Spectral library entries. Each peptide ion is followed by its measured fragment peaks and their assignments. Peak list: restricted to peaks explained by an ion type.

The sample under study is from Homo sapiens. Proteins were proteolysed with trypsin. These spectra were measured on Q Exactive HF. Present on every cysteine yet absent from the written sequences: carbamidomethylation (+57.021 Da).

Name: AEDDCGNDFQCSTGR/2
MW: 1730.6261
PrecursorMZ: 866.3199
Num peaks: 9
173.092 194 a2
232.140 334 y2
333.187 175 y3
420.221 245 y4
580.250 715 y5
708.306 665 y6
855.377 659 y7
1084.454 210 y9
1141.464 999 y10
Conf.: firm, 99%